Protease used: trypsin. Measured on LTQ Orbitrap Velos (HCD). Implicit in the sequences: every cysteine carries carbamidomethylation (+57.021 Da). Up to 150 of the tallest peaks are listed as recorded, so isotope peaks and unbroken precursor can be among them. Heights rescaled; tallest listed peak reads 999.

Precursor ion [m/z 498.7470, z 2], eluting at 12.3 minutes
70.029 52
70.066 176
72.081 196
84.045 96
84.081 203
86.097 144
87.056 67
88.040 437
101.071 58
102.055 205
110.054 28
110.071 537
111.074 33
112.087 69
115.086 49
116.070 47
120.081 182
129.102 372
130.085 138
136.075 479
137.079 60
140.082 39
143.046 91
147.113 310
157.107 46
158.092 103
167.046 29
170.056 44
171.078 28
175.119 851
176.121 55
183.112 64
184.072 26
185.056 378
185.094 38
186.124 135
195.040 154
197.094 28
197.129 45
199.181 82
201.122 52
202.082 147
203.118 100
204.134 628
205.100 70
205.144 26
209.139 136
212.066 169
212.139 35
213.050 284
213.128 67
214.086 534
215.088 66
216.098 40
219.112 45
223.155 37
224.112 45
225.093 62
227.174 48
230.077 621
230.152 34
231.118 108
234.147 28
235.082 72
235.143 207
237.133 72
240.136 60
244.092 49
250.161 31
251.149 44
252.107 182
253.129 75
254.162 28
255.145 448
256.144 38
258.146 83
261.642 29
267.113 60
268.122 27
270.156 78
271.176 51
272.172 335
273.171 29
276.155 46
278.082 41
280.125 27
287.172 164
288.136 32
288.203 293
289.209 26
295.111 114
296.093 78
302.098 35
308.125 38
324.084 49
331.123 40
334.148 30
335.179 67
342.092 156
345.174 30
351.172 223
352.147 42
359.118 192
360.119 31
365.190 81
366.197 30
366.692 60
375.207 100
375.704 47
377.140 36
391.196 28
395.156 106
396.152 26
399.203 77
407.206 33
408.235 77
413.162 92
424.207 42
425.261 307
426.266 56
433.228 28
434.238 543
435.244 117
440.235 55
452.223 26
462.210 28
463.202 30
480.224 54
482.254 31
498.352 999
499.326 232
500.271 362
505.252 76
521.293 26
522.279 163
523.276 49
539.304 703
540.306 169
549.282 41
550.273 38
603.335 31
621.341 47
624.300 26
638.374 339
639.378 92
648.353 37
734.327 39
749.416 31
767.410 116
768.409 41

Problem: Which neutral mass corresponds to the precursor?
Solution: Applying (m/z − 1.00728) × 2 yields 995.479 Da.

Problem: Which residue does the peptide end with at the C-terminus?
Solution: Arginine, i.e. R.

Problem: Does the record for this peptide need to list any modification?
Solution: No, none to report.

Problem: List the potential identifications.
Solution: DNEVNHIR - 0.99

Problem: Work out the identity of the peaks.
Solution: 175.119 (y1) | 288.203 (y2) | 425.261 (y3) | 539.304 (y4) | 270.156 (y4²⁺) | 638.374 (y5) | 767.410 (y6) | 230.077 (b2) | 359.118 (b3) | 157.107 (y1-H2O) | 158.092 (y1-NH3) | 271.176 (y2-NH3) | 408.235 (y3-NH3) | 521.293 (y4-H2O) | 522.279 (y4-NH3) | 261.642 (y4-NH3²⁺) | 621.341 (y5-NH3) | 375.207 (y6-H2O²⁺) | 375.704 (y6-NH3²⁺) | 212.066 (b2-H2O) | 213.050 (b2-NH3) | 342.092 (b3-NH3) | 88.040 (a1) | 202.082 (a2) | 331.123 (a3) | 365.190 (internal NHI) | 72.081 (immonium V) | 84.045 (immonium E-H2O) | 86.097 (immonium L/I) | 87.056 (immonium N) | 102.055 (immonium E) | 110.071 (immonium H) | 112.087 (immonium R-NH3) | 111.074 (immonium H+i) | 176.121 (y1+i) | 289.209 (y2+i) | 360.119 (b3+i) | 366.197 (internal NHI+i) | 426.266 (y3+i) | 540.306 (y4+i) | 639.378 (y5+i) | 768.409 (y6+i)

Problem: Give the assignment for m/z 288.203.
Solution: It is y2 at m/z 288.203: the last 2 residues (IR), charge 1+.

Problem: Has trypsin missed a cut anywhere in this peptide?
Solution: No.

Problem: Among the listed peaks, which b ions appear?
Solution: b2 and b3.